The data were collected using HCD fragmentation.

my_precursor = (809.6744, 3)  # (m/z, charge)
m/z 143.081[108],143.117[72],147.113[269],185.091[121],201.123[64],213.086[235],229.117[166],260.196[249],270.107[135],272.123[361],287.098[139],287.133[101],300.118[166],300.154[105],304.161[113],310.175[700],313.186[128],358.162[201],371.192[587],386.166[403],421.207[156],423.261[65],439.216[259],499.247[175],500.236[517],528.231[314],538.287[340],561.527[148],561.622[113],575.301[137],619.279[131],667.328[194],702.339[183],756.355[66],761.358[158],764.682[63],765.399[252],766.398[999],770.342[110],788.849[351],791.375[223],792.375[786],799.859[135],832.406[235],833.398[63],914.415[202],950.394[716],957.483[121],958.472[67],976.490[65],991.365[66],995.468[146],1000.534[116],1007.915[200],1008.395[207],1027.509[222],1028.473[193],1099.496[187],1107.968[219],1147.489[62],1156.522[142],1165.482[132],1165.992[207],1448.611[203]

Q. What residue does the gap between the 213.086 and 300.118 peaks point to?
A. The spacing comes out at 87.032. That corresponds to serine (S), residue mass 87.032.

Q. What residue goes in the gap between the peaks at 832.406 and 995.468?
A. Taking the difference yields 163.062, in agreement with tyrosine (Y), residue mass 163.063.

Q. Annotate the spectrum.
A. 147.113 (y1 +K); 260.196 (y2 +I); 575.301 (y5 +AED); 832.406 (y8 +GAE); 995.468 (y9 +Y); 950.394 (y16^2+); 1007.915 (y17^2+ +D); 1107.968 (y19^2+ +SL); 1165.482 (y20^2+ +D); 213.086 (b2 +PD); 300.118 (b3 +S); 528.231 (b5 +LD); 185.091 (a2); 272.123 (a3); 500.236 (a5); 358.162 (int. EDI); 1165.992 (y20^2+ 13C)

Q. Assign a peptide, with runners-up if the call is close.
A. PDSLDPDRC(+57.02)ESC(+57.02)YGAEAEDIK
Estimated probability: 99%

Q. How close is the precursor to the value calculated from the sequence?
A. The calculated m/z comes out at 809.6740, for an error of +0.5 ppm.

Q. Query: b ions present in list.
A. b2, b3 and b5.